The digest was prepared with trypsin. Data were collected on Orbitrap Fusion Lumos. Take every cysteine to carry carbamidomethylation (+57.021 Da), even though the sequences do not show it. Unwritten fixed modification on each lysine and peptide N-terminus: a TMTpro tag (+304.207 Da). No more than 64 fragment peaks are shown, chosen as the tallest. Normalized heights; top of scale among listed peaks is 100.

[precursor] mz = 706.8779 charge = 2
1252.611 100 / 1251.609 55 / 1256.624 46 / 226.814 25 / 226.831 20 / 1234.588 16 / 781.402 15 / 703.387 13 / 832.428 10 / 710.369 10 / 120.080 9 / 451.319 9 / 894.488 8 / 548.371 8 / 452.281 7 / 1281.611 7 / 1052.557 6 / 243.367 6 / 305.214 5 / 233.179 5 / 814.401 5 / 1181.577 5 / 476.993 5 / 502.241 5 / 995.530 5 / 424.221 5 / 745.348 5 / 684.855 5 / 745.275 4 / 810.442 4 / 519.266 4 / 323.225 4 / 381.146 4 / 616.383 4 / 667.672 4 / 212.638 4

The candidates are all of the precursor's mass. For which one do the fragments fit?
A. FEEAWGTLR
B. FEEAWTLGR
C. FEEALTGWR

C
Count the b and y ions that match: 5 for A, 5 for B and 9 for C.

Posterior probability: 0.99
Peak labels: y4 (519.266); y6 +AL (703.387); y7 +E (832.428); b1 +F (452.281); b3 +EE (710.369); b4 +A (781.402); b5 +L (894.488); b6 +T (995.530); b7 +G (1052.557); y4-NH3 (502.241); immonium F (120.080); intact tag (305.214)